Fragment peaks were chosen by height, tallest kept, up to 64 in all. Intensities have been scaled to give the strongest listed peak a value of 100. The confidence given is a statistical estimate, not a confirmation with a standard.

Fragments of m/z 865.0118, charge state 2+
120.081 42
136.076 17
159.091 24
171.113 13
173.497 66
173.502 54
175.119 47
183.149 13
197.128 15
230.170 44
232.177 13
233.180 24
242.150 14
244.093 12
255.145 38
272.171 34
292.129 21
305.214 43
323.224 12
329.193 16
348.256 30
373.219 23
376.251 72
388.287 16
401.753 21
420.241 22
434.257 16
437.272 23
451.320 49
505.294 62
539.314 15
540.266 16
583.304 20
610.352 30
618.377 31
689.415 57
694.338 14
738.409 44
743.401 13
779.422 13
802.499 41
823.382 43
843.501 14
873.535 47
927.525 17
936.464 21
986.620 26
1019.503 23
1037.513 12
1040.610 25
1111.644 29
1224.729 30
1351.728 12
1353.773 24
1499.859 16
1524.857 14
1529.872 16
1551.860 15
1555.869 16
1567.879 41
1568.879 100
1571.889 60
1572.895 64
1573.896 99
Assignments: 175.12 y1+; 272.17 y2+; 373.22 y3+; 743.40 y6+; 927.53 y8+; 1040.61 y9+; 1111.64 y10+; 1224.73 y11+; 1353.77 y12+; 376.25 b1+; 505.29 b2+; 618.38 b3+; 689.42 b4+; 802.50 b5+; 873.54 b6+; 986.62 b7+; 255.15 y2-NH3+; 348.26 a1+; 305.21 whole tag
Top hit: [TMTpro]-AELALALLQETPR [99%]
Mods: a TMTpro tag on the N-terminus
Calculated monoisotopic mass: 1728.0106 Da
Observed mass: 1728.009 Da

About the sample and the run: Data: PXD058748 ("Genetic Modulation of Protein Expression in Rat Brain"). Origin (species): Rattus norvegicus. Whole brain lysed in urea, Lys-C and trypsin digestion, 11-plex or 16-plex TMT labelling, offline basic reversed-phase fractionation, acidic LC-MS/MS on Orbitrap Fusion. Experimental condition: material: whole brain. The proteins were cleaved with trypsin. Recorded with HCD fragmentation (instrument: Orbitrap Fusion).